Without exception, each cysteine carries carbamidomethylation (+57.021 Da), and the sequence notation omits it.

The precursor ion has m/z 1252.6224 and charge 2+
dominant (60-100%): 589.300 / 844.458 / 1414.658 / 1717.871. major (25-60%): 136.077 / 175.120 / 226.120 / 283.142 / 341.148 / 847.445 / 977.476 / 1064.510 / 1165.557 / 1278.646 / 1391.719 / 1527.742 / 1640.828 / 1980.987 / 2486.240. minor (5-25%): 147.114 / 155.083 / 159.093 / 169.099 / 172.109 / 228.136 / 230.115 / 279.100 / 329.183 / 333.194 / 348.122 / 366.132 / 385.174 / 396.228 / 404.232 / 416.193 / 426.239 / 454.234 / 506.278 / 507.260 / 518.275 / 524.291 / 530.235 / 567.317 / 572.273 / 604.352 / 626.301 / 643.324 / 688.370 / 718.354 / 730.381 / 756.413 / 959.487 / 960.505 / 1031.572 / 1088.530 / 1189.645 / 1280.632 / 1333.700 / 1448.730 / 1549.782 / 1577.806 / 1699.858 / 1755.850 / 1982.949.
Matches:
#1 QLGPQPQDIIYYEDGVVPTTDR (firm, 99%)
Modifications: none
Chemical formula: C111H170N28O38
Calculated mass: 2503.2231 Da
Share of listed intensity explained: 50%
Source protein: T-cell antigen CD7 (CD7, P09564)
Residues: 61-82
Order not shown by the fragments: Q1-P4, P6-Q7, G15-V16, P18-D21
Identified fragments:
- 136.077: immonium Y
- 155.083: internal GP
- 175.120: y1
- 226.120: internal PQ
- 283.142: internal GPQ
- 341.148: internal PQD
- 396.228: b4
- 454.234: internal PQDI
- 506.278: b5-H2O
- 507.260: b5-NH3
- 524.291: b5
- 567.317: internal PQDII
- 572.273: y5-NH3
- 589.300: y5
- 626.301: y11²⁺
- 688.370: y6
- 730.381: internal PQDIIY
- 844.458: y8
- 959.487: y9
- 1088.530: y10
- 1414.658: y12
- 1527.742: y13
- 1640.828: y14
- 1755.850: y15
- 1980.987: y17

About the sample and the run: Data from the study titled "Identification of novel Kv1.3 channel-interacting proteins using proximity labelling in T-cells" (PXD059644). Species of origin: Homo sapiens. Sample details: strain: Jurkat clone E6-1; material: cells; medium: RPMI-1640 with 10% FBS. Proteolysis was carried out with trypsin. Spectrometer: Q Exactive. Multiply charged fragments may be listed at their singly charged m/z, since the data were charge-deconvoluted.